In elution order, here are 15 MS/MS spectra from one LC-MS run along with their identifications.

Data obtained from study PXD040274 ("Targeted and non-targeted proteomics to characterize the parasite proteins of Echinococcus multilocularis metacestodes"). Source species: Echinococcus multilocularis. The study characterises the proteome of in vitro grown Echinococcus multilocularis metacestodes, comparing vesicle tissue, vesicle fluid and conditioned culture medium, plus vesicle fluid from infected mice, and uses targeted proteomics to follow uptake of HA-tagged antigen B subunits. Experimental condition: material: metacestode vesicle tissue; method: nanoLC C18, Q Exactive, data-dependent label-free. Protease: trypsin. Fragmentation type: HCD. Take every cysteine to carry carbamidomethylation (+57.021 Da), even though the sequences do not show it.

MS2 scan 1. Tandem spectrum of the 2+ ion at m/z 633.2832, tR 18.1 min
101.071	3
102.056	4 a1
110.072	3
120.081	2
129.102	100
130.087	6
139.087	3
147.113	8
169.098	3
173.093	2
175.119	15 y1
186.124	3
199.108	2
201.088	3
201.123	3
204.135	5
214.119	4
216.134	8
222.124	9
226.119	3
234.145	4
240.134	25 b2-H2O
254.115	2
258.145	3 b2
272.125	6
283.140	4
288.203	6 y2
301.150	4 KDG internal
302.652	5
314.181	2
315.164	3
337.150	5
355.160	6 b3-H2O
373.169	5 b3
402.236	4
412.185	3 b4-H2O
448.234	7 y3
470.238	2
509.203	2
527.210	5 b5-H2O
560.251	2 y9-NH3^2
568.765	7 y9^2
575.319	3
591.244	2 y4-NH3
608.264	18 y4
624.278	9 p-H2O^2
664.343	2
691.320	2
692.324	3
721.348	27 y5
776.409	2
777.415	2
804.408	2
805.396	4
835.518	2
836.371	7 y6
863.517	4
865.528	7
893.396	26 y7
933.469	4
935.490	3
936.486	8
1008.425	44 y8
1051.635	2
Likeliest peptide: EKDGDLCCLR
Probability correct: 99%
Theoretical neutral mass: 1264.5540 Da
Explained intensity: 46%
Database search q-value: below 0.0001
Source protein: LIM and senescent cell antigen containing (EmuJ_000195700, A0A087W0K2)
Measured neutral mass: 1264.552 Da

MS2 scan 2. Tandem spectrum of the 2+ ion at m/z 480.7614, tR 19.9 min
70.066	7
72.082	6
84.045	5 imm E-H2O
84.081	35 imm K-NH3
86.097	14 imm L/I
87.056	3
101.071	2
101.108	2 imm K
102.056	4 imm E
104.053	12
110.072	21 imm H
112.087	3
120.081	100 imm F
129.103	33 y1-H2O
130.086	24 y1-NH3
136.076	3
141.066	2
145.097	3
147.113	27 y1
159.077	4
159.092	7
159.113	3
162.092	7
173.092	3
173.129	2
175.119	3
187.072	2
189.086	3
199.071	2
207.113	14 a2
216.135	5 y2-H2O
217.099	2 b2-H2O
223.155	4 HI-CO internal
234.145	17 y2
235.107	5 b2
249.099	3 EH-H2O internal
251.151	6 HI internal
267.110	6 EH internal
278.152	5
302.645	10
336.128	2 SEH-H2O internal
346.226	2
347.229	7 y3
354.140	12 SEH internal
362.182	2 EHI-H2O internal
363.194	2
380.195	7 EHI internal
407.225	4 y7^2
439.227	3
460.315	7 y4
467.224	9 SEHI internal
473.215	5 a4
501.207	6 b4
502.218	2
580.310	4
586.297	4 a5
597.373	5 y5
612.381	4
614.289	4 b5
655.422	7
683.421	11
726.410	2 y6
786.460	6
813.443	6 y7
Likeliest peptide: FSEHILSK
Probability correct: 99%
Theoretical neutral mass: 959.5076 Da
Explained intensity: 76%
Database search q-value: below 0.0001
Source protein: Cat eye syndrome critical region protein 5 (EmuJ_000771600, A0A068YD55)
Measured neutral mass: 959.508 Da

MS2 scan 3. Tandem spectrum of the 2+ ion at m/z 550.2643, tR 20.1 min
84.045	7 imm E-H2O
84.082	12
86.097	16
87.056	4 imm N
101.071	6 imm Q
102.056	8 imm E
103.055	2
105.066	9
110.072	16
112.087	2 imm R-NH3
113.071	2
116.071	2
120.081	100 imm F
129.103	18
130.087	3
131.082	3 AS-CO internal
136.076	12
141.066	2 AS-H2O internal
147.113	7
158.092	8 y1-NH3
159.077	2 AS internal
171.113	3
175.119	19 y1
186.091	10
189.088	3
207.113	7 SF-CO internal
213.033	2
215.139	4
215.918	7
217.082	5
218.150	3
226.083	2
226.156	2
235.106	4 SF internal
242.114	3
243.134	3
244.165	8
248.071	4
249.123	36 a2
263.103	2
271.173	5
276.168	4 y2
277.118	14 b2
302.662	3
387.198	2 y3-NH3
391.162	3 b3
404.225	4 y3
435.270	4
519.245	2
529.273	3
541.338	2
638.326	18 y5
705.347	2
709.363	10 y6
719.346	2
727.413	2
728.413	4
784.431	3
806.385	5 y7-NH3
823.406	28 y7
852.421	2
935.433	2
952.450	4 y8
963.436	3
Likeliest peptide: FENASFQTR
Probability correct: 99%
Theoretical neutral mass: 1098.5094 Da
Explained intensity: 60%
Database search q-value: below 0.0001
Source protein: dTMP kinase (EmuJ_000756200, A0A068YCS8)
Measured neutral mass: 1098.514 Da

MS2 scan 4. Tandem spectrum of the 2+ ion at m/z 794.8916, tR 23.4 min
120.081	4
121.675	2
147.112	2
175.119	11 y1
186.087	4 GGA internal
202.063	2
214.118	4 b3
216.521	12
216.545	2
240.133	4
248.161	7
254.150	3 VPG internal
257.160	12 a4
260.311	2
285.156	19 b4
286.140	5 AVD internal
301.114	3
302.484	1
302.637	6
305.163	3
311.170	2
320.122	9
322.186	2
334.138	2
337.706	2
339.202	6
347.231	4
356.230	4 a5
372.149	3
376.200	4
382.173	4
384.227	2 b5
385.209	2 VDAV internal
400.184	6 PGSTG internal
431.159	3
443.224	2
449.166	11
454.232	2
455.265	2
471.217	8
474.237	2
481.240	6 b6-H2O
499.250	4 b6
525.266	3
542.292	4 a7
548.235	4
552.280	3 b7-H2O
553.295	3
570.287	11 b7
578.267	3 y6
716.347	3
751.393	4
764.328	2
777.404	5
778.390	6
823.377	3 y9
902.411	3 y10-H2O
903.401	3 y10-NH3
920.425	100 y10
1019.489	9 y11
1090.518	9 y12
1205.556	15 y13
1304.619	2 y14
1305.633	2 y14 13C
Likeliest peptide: VGGAVDAVPGSTGGMGTR
Probability correct: 99%
Theoretical neutral mass: 1587.7675 Da
Explained intensity: 63%
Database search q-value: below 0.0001
Source protein: Coatomer subunit gamma (EmuJ_000129600, A0A087VZ69)
Measured neutral mass: 1587.769 Da

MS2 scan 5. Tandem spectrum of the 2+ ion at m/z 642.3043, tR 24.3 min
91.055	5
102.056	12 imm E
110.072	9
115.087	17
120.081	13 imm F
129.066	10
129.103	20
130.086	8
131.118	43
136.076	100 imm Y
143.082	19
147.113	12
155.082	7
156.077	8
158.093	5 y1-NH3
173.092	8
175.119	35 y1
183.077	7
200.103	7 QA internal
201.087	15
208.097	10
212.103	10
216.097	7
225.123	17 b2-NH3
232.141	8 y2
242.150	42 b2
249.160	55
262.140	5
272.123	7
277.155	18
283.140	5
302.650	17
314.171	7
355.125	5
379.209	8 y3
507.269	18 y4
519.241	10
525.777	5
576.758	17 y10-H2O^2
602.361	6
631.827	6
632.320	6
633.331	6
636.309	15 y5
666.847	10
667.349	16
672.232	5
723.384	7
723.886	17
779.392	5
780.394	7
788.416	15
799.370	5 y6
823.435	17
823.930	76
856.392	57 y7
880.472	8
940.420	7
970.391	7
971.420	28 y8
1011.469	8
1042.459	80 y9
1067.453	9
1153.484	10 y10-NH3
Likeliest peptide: IQADGYEQFGR
Probability correct: 99%
Theoretical neutral mass: 1282.5942 Da
Explained intensity: 45%
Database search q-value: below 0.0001
Source protein: Alpha-galactosidase (EmuJ_000340400, A0A068XVE2)
Measured neutral mass: 1282.594 Da

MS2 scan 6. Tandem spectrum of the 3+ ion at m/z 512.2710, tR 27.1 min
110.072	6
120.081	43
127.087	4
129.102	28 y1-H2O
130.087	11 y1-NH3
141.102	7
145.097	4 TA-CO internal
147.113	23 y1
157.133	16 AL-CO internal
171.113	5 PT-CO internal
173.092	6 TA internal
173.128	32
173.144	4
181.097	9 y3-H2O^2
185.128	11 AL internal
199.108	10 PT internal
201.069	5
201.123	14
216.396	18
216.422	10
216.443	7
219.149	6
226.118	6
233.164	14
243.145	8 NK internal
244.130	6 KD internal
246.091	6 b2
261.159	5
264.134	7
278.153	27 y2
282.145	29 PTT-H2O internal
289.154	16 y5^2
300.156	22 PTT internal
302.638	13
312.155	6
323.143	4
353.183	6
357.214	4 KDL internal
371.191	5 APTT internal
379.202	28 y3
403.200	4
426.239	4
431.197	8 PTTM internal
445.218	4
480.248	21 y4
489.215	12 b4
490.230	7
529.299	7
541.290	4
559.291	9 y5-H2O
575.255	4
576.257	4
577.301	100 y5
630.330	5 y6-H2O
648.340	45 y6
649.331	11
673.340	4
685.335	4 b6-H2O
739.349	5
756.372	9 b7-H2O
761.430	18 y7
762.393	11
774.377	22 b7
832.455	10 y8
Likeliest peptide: MNKDLTALAPTTMK
Probability correct: 99%
Theoretical neutral mass: 1533.7895 Da
Explained intensity: 65%
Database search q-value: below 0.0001
Measured neutral mass: 1533.791 Da

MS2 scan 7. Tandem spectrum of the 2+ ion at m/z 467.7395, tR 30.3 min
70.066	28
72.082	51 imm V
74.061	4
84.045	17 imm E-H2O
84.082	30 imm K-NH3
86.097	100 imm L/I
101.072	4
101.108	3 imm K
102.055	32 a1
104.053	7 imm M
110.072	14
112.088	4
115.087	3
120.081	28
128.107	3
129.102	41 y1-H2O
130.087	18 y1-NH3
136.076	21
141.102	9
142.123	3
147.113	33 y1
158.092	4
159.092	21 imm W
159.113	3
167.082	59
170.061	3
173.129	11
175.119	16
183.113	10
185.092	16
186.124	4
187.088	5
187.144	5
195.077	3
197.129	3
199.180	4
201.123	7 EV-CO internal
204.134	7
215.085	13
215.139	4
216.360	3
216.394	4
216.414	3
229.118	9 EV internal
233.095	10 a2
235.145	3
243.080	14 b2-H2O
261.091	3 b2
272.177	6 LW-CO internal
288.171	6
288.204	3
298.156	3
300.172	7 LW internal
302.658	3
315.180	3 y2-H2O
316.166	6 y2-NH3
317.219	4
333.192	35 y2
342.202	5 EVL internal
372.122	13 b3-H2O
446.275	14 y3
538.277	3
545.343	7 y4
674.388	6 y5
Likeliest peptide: EMEVLWK
Probability correct: 99%
Theoretical neutral mass: 933.4630 Da
Explained intensity: 60%
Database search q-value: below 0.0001
Source protein: Alpha-mannosidase (EmuJ_000704400, A0A068Y4U0)
Measured neutral mass: 933.464 Da

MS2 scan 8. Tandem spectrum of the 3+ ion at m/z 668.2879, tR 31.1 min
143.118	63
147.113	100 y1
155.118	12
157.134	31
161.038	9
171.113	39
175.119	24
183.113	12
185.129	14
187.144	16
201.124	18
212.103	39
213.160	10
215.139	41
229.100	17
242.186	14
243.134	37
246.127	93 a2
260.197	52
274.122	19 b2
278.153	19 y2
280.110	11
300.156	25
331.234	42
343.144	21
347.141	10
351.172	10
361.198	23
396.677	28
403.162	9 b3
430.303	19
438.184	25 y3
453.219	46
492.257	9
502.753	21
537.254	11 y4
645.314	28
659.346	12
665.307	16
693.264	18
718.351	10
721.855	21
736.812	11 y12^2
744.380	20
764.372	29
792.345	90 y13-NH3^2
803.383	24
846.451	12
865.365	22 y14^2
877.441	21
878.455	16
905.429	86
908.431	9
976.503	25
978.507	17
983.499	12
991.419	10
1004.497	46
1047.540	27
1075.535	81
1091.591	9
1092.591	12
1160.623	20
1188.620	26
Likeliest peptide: CLEQAERFDDMAVCMK
Probability correct: 90%
Theoretical neutral mass: 2001.8417 Da
Explained intensity: 23%
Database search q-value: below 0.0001
Source protein: 14-3-3 protein zeta:delta (EmuJ_001060100, A0A068YL65)
Measured neutral mass: 2001.842 Da

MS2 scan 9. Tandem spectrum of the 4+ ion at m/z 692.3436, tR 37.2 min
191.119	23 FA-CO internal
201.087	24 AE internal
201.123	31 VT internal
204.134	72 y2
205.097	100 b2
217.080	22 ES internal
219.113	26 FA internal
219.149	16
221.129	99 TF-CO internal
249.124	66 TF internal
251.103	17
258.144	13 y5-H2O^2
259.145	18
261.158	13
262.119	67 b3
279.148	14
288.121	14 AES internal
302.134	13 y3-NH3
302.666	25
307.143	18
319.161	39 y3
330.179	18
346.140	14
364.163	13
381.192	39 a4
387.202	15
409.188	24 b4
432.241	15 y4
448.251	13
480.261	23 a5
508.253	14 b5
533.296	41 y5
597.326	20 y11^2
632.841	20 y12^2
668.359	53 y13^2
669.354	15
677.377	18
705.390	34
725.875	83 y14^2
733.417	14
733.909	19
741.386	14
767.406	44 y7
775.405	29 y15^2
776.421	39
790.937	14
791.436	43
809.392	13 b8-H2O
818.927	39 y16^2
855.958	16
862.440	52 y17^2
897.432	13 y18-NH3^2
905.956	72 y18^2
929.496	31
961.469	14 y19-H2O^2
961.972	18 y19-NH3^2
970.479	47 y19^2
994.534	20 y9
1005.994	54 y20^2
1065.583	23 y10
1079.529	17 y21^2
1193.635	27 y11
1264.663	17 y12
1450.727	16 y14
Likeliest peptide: GFGFVTFAESSSVDAAQAARPHTIDGK
Probability correct: 99%
Theoretical neutral mass: 2765.3409 Da
Explained intensity: 76%
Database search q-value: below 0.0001
Source protein: Heterolocus tagous nuclear ribonucleoprotein A1 (EmuJ_000806900, A0A068YB60)
Measured neutral mass: 2765.345 Da

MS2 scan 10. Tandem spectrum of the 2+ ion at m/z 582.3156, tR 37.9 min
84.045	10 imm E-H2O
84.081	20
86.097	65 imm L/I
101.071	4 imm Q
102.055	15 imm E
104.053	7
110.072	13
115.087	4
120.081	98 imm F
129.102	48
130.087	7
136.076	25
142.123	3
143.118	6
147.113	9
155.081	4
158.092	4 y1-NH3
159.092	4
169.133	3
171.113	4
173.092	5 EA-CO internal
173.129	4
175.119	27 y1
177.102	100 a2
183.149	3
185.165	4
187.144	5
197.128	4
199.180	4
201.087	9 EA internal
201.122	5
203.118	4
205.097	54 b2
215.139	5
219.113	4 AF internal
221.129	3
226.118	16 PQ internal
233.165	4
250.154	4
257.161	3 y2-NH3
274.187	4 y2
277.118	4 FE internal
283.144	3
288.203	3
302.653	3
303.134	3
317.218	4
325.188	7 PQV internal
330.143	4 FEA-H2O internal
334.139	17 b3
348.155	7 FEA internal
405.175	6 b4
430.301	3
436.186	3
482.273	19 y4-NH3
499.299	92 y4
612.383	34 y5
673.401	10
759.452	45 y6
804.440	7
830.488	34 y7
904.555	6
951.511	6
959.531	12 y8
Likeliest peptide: GFEAFLPQVR
Probability correct: 99%
Theoretical neutral mass: 1162.6135 Da
Explained intensity: 73%
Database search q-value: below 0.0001
Source protein: Lancl1 protein (A0A068Y2D6)
Measured neutral mass: 1162.617 Da

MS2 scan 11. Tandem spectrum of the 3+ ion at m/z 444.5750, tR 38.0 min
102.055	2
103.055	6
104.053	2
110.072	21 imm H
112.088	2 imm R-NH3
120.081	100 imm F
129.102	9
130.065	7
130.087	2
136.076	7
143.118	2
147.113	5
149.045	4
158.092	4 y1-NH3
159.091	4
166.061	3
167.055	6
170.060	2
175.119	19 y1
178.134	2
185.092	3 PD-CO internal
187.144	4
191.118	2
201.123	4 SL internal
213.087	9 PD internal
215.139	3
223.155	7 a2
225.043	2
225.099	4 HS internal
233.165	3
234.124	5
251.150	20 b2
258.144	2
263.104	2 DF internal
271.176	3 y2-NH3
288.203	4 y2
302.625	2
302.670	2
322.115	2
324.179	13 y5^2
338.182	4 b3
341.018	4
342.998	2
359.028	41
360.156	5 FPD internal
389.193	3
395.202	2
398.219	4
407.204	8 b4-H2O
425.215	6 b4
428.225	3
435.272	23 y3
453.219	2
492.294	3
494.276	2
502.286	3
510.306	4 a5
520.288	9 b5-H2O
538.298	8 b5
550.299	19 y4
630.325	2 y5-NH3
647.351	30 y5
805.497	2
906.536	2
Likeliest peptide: LHSSLFPDFLR
Probability correct: 99%
Theoretical neutral mass: 1330.7034 Da
Explained intensity: 67%
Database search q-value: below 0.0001
Source protein: A kinase anchor protein 10 mitochondrial (EmuJ_000727850, A0A068YBP4)
Measured neutral mass: 1330.703 Da

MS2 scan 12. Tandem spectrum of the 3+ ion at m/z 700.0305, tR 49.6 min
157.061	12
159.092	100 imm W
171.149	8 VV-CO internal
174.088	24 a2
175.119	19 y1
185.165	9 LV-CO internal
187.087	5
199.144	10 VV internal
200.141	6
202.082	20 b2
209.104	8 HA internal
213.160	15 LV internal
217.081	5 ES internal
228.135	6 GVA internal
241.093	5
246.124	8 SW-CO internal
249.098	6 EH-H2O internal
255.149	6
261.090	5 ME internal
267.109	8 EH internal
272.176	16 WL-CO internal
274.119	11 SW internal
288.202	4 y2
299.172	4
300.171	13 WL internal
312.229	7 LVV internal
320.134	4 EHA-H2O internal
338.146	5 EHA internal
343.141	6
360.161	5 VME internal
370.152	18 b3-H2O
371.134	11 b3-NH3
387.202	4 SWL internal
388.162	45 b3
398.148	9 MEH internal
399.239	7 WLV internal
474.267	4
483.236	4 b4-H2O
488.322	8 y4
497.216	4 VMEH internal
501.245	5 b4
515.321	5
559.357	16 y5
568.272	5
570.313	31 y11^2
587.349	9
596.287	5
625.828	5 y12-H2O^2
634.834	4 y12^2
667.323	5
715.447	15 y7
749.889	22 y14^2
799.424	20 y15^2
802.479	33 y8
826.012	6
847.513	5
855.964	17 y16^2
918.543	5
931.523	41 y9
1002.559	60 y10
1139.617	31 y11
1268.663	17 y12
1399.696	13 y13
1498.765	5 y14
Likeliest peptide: NSWLVVMEHAESGVASLLR
Probability correct: 99%
Theoretical neutral mass: 2097.0677 Da
Explained intensity: 89%
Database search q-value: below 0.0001
Source protein: Expressed protein (EmuJ_000990300, A0A068YFT6)
Measured neutral mass: 2097.070 Da

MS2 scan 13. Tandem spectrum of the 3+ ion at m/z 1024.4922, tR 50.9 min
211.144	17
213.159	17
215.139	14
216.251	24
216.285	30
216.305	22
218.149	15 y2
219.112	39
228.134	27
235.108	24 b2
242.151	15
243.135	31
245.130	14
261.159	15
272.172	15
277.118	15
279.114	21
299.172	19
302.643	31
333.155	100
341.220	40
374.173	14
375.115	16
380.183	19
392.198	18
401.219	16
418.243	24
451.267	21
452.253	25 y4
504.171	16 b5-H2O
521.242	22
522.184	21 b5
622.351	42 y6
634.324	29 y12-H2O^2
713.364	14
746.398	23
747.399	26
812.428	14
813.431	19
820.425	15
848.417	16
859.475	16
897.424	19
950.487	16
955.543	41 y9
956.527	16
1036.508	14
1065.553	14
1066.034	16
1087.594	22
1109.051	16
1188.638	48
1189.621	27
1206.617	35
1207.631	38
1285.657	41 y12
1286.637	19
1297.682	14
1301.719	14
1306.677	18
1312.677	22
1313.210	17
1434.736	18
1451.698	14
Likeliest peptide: FSDGDFEGAVALFTESISENPHVAVSFAK
Probability correct: 90%
Theoretical neutral mass: 3070.4560 Da
Explained intensity: 17%
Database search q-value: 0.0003
Source protein: Mitochondrial import receptor subunit tom34 (EmuJ_000887500, A0A068Y8X6)
Measured neutral mass: 3070.455 Da

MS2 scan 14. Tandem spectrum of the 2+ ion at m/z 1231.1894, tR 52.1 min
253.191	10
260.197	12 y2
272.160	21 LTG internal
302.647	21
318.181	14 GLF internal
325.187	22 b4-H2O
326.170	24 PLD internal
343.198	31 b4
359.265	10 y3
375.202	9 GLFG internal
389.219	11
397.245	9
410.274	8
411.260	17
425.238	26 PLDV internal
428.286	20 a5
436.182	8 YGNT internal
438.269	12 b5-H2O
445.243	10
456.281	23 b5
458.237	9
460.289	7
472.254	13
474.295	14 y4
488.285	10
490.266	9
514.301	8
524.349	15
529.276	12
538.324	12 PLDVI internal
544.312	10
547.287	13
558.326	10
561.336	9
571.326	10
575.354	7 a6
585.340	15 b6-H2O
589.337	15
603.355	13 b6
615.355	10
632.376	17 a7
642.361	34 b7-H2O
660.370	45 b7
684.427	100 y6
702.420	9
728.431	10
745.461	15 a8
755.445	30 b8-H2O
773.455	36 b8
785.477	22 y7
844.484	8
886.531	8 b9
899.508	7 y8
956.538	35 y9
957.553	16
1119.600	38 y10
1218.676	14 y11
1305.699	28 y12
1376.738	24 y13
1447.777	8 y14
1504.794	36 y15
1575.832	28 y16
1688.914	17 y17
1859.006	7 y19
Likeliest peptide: ALTGLFGIIAGAASVYGNTPLDVIK
Probability correct: 99%
Theoretical neutral mass: 2460.3628 Da
Explained intensity: 74%
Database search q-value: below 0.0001
Source protein: Citrate transport protein (EmuJ_000902600, A0A068YA31)
Measured neutral mass: 2460.364 Da

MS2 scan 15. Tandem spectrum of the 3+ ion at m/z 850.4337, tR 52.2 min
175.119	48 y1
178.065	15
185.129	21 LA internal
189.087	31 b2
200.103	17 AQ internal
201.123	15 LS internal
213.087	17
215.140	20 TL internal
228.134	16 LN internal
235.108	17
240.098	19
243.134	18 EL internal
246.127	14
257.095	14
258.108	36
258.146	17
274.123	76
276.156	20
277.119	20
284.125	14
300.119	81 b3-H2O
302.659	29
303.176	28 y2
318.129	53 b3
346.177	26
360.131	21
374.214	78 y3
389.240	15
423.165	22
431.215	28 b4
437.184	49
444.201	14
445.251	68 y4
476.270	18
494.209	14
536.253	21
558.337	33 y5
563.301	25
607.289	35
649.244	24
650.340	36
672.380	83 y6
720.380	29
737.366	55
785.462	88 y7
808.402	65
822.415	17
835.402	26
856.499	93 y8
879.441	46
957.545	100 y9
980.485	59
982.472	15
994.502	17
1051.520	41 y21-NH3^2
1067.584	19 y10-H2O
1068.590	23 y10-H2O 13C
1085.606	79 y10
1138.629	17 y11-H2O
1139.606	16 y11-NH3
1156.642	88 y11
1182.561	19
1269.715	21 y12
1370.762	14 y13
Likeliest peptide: STELSSMTAAAETLAQTALNLAAQR
Probability correct: 99%
Theoretical neutral mass: 2548.2803 Da
Explained intensity: 56%
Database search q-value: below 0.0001
Source protein: Epidermal growth factor receptor substrate (A0A068Y125)
Measured neutral mass: 2548.279 Da
Further peaks fit a co-eluting peptide: LCYVALDFEQEMATAASSSSLEK, charge 3, m/z 850.73; its peaks: b2 274.123, y2 276.156, y3 389.240, b3 437.184, y4 476.270, b4 536.253, y5 563.301, b5 607.289, y7 737.366, y8 808.402, b7 835.402, y9 879.441, y10 980.485, b8 982.472, y12 1182.561